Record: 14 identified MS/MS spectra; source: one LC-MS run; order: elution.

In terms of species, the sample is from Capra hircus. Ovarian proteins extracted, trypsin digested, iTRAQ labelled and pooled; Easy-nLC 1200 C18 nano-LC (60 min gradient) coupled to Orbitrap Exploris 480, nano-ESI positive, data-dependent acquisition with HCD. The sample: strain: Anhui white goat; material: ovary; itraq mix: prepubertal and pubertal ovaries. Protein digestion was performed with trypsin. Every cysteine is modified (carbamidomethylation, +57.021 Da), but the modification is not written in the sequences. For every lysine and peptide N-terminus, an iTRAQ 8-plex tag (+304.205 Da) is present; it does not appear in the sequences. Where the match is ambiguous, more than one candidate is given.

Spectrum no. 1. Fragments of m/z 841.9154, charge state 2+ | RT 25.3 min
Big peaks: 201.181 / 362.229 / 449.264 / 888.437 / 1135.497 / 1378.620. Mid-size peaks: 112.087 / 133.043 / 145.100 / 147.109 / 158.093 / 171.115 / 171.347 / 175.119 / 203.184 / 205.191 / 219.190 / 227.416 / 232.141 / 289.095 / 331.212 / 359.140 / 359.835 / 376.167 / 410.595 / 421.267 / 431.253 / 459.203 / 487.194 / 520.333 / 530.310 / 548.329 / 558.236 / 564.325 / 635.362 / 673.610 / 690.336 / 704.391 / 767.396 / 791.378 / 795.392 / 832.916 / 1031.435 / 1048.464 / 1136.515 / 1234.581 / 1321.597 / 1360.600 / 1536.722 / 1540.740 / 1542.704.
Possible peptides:
1) GSVSCPTCQAVGR, confident
Matched intensity: 59%; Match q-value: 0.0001; Measured neutral mass: 1681.816 Da
Peaks accounted for:
| m/z | ion |
|---|---|
| 175.119 | y1 |
| 232.141 | y2 |
| 331.212 | y3 |
| 530.310 | y5 |
| 690.336 | y6 |
| 791.378 | y7 |
| 888.437 | y8 |
| 1048.464 | y9 |
| 1135.497 | y10 |
| 1234.581 | y11 |
| 1321.597 | y12 |
| 362.229 | b1 |
| 449.264 | b2 |
| 548.329 | b3 |
| 635.362 | b4 |
| 795.392 | b5 |
| 158.093 | y1-NH3 |
| 1031.435 | y9-NH3 |
| 431.253 | b2-H2O |
| 421.267 | a2 |
| 520.333 | a3 |
| 767.396 | a5 |
| 832.916 | parent-H2O++ |
| 289.095 | int CQ |
| 359.140 | int CPT |
| 459.203 | int CQAV |
| 487.194 | int PTCQ |
| 558.236 | int PTCQA |
| 112.087 | immonium R-NH3 |
| 133.043 | immonium C(cam) |

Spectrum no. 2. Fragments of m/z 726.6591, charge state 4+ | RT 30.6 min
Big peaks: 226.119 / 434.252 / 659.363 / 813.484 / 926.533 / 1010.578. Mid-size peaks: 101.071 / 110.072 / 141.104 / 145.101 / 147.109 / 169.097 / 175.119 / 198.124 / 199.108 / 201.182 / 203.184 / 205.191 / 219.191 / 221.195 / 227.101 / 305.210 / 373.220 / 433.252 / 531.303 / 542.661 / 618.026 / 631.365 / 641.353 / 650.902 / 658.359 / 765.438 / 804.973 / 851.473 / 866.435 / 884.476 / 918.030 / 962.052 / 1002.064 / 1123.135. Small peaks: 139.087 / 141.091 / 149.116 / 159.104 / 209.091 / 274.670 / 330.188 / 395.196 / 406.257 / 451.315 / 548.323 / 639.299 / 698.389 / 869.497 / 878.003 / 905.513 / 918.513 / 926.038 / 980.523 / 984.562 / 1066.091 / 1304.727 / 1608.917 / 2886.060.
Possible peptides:
1) EPQPQPAPEPVEKPLREPTR, confident
Matched intensity: 79%; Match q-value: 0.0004; Measured neutral mass: 2902.607 Da
Peaks accounted for:
| m/z | ion |
|---|---|
| 175.119 | y1 |
| 373.220 | y3 |
| 658.359 | y5 |
| 650.902 | y8++ |
| 813.484 | y11++ |
| 542.661 | y11+++ |
| 878.003 | y12++ |
| 926.533 | y13++ |
| 618.026 | y13+++ |
| 962.052 | y14++ |
| 1010.578 | y15++ |
| 1123.135 | y17++ |
| 434.252 | b1 |
| 531.303 | b2 |
| 659.363 | b3 |
| 884.476 | b5 |
| 851.473 | y7-NH3 |
| 1608.917 | y11-NH3 |
| 804.973 | y11-NH3++ |
| 869.497 | y12-NH3++ |
| 918.030 | y13-NH3++ |
| 1002.064 | y15-NH3++ |
| 1066.091 | y16-NH3++ |
| 641.353 | b3-H2O |
| 406.257 | a1 |
| 631.365 | a3 |
| 169.097 | int PA |
| 198.124 | int PQ-CO |
| 199.108 | int PT |
| 209.091 | int PE-H2O |
| 226.119 | int PQ |
| 227.101 | int PE |
| 984.562 | int PEPVEK |
| 101.071 | immonium Q |
| 305.210 | intact tag |

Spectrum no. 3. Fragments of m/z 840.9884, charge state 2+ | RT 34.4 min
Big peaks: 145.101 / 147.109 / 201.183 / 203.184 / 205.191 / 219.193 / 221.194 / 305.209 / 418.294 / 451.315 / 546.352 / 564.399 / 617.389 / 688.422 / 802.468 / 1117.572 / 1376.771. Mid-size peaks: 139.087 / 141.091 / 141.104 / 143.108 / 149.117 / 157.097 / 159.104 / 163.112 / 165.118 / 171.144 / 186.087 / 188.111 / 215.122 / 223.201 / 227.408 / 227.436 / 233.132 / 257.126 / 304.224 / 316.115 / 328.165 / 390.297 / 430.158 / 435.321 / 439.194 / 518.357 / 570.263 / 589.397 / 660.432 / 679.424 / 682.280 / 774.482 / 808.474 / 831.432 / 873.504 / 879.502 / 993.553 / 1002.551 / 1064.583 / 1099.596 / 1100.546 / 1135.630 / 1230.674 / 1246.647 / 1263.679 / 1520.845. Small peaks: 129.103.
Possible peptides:
1) LQAANAEDIK, confident
Matched intensity: 49%; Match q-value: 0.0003; Measured neutral mass: 1679.962 Da
Peaks accounted for:
| m/z | ion |
|---|---|
| 451.315 | y1 |
| 564.399 | y2 |
| 679.424 | y3 |
| 808.474 | y4 |
| 879.502 | y5 |
| 993.553 | y6 |
| 1064.583 | y7 |
| 1263.679 | y9 |
| 418.294 | b1 |
| 546.352 | b2 |
| 617.389 | b3 |
| 688.422 | b4 |
| 802.468 | b5 |
| 873.504 | b6 |
| 1002.551 | b7 |
| 1117.572 | b8 |
| 1246.647 | y9-NH3 |
| 1100.546 | b8-NH3 |
| 390.297 | a1 |
| 518.357 | a2 |
| 589.397 | a3 |
| 660.432 | a4 |
| 186.087 | int AN |
| 316.115 | int AED |
| 305.209 | intact tag |

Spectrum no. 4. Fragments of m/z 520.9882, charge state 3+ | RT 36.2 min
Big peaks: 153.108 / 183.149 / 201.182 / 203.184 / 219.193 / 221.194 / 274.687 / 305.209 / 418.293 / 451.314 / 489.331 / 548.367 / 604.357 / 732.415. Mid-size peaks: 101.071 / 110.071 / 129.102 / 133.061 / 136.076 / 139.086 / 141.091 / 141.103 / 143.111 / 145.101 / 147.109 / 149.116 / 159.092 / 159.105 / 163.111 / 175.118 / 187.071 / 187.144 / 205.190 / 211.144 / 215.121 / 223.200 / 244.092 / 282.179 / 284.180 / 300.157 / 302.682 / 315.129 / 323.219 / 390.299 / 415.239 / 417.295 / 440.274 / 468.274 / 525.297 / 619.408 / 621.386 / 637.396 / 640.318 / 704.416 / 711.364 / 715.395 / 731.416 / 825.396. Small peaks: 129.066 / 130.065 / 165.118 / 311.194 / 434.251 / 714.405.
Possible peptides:
1) LADQPLAPK, confident
Matched intensity: 47%; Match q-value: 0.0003; Measured neutral mass: 1559.943 Da
Peaks accounted for:
| m/z | ion |
|---|---|
| 451.314 | y1 |
| 548.367 | y2 |
| 274.687 | y2++ |
| 619.408 | y3 |
| 418.293 | b1 |
| 489.331 | b2 |
| 604.357 | b3 |
| 732.415 | b4 |
| 714.405 | b4-H2O |
| 715.395 | b4-NH3 |
| 390.299 | a1 |
| 704.416 | a4 |
| 282.179 | int PLA |
| 315.129 | int ADQ |
| 101.071 | immonium Q |
| 305.209 | intact tag |

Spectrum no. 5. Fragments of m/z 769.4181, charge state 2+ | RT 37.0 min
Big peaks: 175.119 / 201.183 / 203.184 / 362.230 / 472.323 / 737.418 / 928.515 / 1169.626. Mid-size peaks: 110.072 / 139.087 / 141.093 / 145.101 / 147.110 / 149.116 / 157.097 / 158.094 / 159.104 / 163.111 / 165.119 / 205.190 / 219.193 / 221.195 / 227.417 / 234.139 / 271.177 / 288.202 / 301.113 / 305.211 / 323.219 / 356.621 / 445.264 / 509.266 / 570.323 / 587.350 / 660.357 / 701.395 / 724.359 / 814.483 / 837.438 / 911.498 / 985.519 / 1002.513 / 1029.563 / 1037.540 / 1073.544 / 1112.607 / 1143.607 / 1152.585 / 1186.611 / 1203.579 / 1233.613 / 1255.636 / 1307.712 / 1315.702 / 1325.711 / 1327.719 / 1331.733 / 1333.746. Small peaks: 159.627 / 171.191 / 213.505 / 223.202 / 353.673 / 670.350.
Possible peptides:
1) GM(+15.99)TNINDALLR, confident
Matched intensity: 47%; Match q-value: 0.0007; Measured neutral mass: 1536.822 Da
Peaks accounted for:
| m/z | ion |
|---|---|
| 175.119 | y1 |
| 288.202 | y2 |
| 472.323 | y4 |
| 587.350 | y5 |
| 701.395 | y6 |
| 814.483 | y7 |
| 928.515 | y8 |
| 1029.563 | y9 |
| 362.230 | b1 |
| 509.266 | b2 |
| 724.359 | b4 |
| 837.438 | b5 |
| 158.094 | y1-NH3 |
| 271.177 | y2-NH3 |
| 570.323 | y5-NH3 |
| 911.498 | y8-NH3 |
| 1112.607 | y10-CH4SO |
| 660.357 | b4-CH4SO |
| 1002.513 | b7-CH4SO |
| 1073.544 | b8-CH4SO |
| 1233.613 | b9-NH3 |
| 737.418 | parent-CH4SO++ |
| 301.113 | int NDA |
| 305.211 | intact tag |

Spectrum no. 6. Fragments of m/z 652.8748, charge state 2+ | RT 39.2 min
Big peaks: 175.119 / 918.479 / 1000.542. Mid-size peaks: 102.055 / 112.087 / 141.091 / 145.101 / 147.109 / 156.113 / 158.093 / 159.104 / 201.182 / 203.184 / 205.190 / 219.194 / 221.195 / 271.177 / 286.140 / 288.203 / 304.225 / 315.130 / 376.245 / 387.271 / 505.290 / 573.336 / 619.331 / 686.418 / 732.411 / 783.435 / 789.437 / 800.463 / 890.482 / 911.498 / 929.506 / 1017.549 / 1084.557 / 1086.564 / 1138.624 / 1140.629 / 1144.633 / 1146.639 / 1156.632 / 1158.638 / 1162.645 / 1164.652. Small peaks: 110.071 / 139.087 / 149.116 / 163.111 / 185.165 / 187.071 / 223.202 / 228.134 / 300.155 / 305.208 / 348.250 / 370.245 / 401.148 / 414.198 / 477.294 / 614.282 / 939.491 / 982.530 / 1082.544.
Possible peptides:
1) AENLGEVLR, confident
Matched intensity: 50%; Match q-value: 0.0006; Measured neutral mass: 1303.735 Da
Peaks accounted for:
| m/z | ion |
|---|---|
| 175.119 | y1 |
| 288.203 | y2 |
| 387.271 | y3 |
| 573.336 | y5 |
| 686.418 | y6 |
| 800.463 | y7 |
| 929.506 | y8 |
| 376.245 | b1 |
| 505.290 | b2 |
| 619.331 | b3 |
| 732.411 | b4 |
| 789.437 | b5 |
| 918.479 | b6 |
| 1017.549 | b7 |
| 158.093 | y1-NH3 |
| 271.177 | y2-NH3 |
| 370.245 | y3-NH3 |
| 783.435 | y7-NH3 |
| 911.498 | y8-H2O |
| 348.250 | a1 |
| 477.294 | a2 |
| 890.482 | a6 |
| 187.071 | int GE |
| 228.134 | int NL |
| 286.140 | int GEV |
| 300.155 | int LGE |
| 414.198 | int ENLG |
| 102.055 | immonium E |
| 112.087 | immonium R-NH3 |

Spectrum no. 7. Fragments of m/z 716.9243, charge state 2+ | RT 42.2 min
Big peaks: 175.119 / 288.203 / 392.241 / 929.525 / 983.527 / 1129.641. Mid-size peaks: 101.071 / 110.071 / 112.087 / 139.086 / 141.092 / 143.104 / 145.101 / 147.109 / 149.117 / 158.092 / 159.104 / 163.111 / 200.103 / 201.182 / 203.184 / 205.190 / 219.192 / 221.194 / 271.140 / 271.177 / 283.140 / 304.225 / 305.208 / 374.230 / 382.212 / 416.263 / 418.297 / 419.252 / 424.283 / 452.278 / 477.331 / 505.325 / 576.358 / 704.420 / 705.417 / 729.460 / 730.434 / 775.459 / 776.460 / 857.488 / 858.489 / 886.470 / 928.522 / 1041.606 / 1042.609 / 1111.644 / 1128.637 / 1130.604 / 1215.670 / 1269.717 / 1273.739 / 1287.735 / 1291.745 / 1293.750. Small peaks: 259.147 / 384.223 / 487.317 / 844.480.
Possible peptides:
1) SIAGAAIEQLR, confident
Matched intensity: 32%; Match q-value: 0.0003; Measured neutral mass: 1431.834 Da
Peaks accounted for:
| m/z | ion |
|---|---|
| 175.119 | y1 |
| 288.203 | y2 |
| 416.263 | y3 |
| 857.488 | y8 |
| 928.522 | y9 |
| 1041.606 | y10 |
| 392.241 | b1 |
| 505.325 | b2 |
| 576.358 | b3 |
| 704.420 | b5 |
| 775.459 | b6 |
| 158.092 | y1-NH3 |
| 271.177 | y2-NH3 |
| 487.317 | b2-H2O |
| 1128.637 | b9-NH3 |
| 477.331 | a2 |
| 200.103 | int AGA |
| 271.140 | int AGAA |
| 101.071 | immonium Q |
| 112.087 | immonium R-NH3 |

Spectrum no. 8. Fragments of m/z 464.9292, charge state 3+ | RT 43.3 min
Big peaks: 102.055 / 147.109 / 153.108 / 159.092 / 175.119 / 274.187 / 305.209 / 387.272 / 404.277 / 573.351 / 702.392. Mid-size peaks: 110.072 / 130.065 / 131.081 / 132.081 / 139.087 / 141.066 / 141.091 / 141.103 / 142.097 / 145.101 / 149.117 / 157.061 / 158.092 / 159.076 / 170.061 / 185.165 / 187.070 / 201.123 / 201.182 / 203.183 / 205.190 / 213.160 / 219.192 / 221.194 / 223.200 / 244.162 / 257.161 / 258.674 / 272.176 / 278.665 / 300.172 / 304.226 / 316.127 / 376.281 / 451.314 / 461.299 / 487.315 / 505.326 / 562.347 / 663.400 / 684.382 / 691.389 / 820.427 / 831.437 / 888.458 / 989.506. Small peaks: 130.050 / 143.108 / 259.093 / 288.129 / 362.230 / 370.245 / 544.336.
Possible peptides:
1) VTGEEWLVR, confident
Matched intensity: 62%; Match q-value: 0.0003; Measured neutral mass: 1391.766 Da
Peaks accounted for:
| m/z | ion |
|---|---|
| 175.119 | y1 |
| 274.187 | y2 |
| 387.272 | y3 |
| 573.351 | y4 |
| 702.392 | y5 |
| 831.437 | y6 |
| 888.458 | y7 |
| 989.506 | y8 |
| 404.277 | b1 |
| 505.326 | b2 |
| 562.347 | b3 |
| 691.389 | b4 |
| 820.427 | b5 |
| 158.092 | y1-NH3 |
| 257.161 | y2-NH3 |
| 370.245 | y3-NH3 |
| 278.665 | y4-NH3++ |
| 684.382 | y5-H2O |
| 487.315 | b2-H2O |
| 544.336 | b3-H2O |
| 663.400 | a4 |
| 131.081 | int TG-CO |
| 141.066 | int TG-H2O |
| 159.076 | int TG |
| 185.165 | int LV-CO |
| 187.070 | int GE |
| 213.160 | int LV |
| 259.093 | int EE |
| 272.176 | int WL-CO |
| 300.172 | int WL |
| 316.127 | int EW |
| 102.055 | immonium E |
| 159.092 | immonium W |

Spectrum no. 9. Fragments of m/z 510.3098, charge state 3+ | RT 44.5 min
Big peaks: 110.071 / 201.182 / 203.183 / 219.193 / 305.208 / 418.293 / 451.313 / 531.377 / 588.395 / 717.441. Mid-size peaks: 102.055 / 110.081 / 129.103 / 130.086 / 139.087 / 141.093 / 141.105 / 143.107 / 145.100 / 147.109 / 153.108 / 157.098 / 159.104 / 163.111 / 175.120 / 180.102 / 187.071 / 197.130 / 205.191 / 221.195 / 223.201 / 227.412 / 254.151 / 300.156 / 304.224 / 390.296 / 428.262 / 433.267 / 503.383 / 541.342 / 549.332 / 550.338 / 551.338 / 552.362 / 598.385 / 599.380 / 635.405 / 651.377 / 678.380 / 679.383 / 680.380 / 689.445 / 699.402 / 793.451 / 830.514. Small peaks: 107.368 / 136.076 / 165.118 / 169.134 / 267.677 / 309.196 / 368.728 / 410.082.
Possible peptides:
1) LLGEIM(+15.99)TK, confident
Matched intensity: 41%; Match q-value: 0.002; Measured neutral mass: 1527.908 Da
Peaks accounted for:
| m/z | ion |
|---|---|
| 451.313 | y1 |
| 552.362 | y2 |
| 699.402 | y3 |
| 418.293 | b1 |
| 531.377 | b2 |
| 588.395 | b3 |
| 717.441 | b4 |
| 830.514 | b5 |
| 267.677 | y2-H2O++ |
| 390.296 | a1 |
| 503.383 | a2 |
| 689.445 | a4 |
| 102.055 | immonium E |
| 305.208 | intact tag |

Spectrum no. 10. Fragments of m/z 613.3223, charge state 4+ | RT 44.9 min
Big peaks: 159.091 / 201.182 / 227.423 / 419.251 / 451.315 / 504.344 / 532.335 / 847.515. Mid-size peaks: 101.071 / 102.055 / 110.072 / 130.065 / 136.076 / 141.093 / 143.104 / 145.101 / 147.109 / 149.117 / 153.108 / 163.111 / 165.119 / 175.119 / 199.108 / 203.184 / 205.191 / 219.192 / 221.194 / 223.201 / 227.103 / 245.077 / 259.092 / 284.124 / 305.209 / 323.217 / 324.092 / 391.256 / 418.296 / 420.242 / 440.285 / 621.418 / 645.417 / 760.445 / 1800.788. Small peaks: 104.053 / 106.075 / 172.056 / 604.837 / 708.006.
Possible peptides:
1) NLIDEDGNNQWPEGLK, probable
Matched intensity: 57%; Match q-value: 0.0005; Measured neutral mass: 2449.260 Da
Peaks accounted for:
| m/z | ion |
|---|---|
| 451.315 | y1 |
| 621.418 | y3 |
| 847.515 | y5 |
| 419.251 | b1 |
| 532.335 | b2 |
| 645.417 | b3 |
| 760.445 | b4 |
| 391.256 | a1 |
| 504.344 | a2 |
| 199.108 | int PE-CO |
| 227.103 | int PE |
| 245.077 | int DE |
| 284.124 | int PEG |
| 101.071 | immonium Q |
| 102.055 | immonium E |
| 159.091 | immonium W |
| 305.209 | intact tag |

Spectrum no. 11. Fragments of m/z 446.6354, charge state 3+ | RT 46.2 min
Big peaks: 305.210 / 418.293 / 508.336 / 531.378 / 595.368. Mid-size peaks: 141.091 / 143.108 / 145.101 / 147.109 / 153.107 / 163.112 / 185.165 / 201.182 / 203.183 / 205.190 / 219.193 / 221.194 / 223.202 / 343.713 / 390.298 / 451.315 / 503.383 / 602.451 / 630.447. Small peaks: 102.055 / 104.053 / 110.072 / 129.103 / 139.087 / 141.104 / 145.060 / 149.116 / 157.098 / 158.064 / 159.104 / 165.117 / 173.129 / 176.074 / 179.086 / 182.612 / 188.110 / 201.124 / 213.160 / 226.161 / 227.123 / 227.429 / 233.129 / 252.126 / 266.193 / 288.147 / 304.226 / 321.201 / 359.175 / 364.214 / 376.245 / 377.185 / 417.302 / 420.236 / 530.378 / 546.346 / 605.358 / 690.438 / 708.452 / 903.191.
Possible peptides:
1) ILVLSGK, confident
Matched intensity: 59%; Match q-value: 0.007; Measured neutral mass: 1336.884 Da
Peaks accounted for:
| m/z | ion |
|---|---|
| 451.315 | y1 |
| 226.161 | y1++ |
| 508.336 | y2 |
| 595.368 | y3 |
| 708.452 | y4 |
| 418.293 | b1 |
| 531.378 | b2 |
| 630.447 | b3 |
| 690.438 | y4-H2O |
| 390.298 | a1 |
| 503.383 | a2 |
| 602.451 | a3 |
| 145.060 | int SG |
| 173.129 | int LS-CO |
| 185.165 | int LV-CO |
| 201.124 | int LS |
| 213.160 | int LV |
| 305.210 | intact tag |

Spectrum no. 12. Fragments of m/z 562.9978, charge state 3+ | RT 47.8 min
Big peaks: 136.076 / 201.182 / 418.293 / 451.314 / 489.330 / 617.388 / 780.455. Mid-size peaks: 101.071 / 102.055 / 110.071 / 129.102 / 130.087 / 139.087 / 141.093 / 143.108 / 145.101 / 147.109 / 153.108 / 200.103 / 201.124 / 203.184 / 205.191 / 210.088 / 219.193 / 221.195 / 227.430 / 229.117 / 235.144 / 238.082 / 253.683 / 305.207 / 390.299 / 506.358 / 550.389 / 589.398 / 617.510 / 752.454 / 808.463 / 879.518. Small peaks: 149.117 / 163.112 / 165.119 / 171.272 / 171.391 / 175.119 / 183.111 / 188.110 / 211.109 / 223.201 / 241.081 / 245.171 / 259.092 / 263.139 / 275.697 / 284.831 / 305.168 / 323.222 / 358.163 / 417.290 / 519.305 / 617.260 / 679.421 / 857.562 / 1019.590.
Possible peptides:
1) IAQYVEEVK, confident
Matched intensity: 61%; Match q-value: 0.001; Measured neutral mass: 1685.972 Da
Peaks accounted for:
| m/z | ion |
|---|---|
| 451.314 | y1 |
| 550.389 | y2 |
| 275.697 | y2++ |
| 679.421 | y3 |
| 808.463 | y4 |
| 418.293 | b1 |
| 489.330 | b2 |
| 617.388 | b3 |
| 780.455 | b4 |
| 879.518 | b5 |
| 390.299 | a1 |
| 589.398 | a3 |
| 752.454 | a4 |
| 200.103 | int AQ |
| 201.124 | int VE-CO |
| 229.117 | int VE |
| 235.144 | int YV-CO |
| 241.081 | int EE-H2O |
| 259.092 | int EE |
| 263.139 | int YV |
| 101.071 | immonium Q |
| 102.055 | immonium E |
| 136.076 | immonium Y |

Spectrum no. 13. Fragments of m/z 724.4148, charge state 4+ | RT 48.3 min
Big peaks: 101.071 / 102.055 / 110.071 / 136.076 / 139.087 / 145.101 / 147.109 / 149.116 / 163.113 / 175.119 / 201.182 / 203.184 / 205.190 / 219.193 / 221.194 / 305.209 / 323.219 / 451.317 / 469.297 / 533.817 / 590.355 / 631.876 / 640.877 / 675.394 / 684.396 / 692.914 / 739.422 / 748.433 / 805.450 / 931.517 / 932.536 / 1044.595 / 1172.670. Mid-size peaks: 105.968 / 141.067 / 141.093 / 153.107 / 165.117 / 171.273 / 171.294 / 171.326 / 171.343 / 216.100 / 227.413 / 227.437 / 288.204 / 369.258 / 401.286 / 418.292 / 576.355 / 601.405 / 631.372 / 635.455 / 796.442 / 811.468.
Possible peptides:
1) KAEELTSQNIQLSNEVTLLR, confident
Matched intensity: 48%; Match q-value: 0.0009; Measured neutral mass: 2893.630 Da
Peaks accounted for:
| m/z | ion |
|---|---|
| 175.119 | y1 |
| 288.204 | y2 |
| 401.286 | y3 |
| 601.405 | y5 |
| 931.517 | y8 |
| 1044.595 | y9 |
| 1172.670 | y10 |
| 369.258 | b1++ |
| 469.297 | b3++ |
| 533.817 | b4++ |
| 590.355 | b5++ |
| 640.877 | b6++ |
| 684.396 | b7++ |
| 748.433 | b8++ |
| 805.450 | b9++ |
| 631.876 | b6-H2O++ |
| 675.394 | b7-H2O++ |
| 739.422 | b8-H2O++ |
| 796.442 | b9-H2O++ |
| 101.071 | immonium Q |
| 102.055 | immonium E |
| 305.209 | intact tag |

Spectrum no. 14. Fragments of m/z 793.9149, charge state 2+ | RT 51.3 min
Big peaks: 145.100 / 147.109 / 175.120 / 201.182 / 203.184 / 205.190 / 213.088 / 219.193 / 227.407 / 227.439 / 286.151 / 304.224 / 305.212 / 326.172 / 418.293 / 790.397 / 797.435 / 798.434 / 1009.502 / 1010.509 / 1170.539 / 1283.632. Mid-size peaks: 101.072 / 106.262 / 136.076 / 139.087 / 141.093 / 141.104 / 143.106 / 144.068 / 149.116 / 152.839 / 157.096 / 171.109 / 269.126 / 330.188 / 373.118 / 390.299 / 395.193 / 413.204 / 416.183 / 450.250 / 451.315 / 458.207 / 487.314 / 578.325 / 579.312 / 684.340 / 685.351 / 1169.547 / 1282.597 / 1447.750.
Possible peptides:
1) LCPDISFFQR, confident
Matched intensity: 34%; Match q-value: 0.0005; Measured neutral mass: 1585.815 Da
Peaks accounted for:
| m/z | ion |
|---|---|
| 175.120 | y1 |
| 450.250 | y3 |
| 684.340 | y5 |
| 797.435 | y6 |
| 1009.502 | y8 |
| 1169.547 | y9 |
| 418.293 | b1 |
| 578.325 | b2 |
| 790.397 | b4 |
| 286.151 | y2-NH3 |
| 390.299 | a1 |
| 326.172 | int PDI |
| 373.118 | int CPD |
| 413.204 | int PDIS |
| 101.072 | immonium Q |
| 305.212 | intact tag |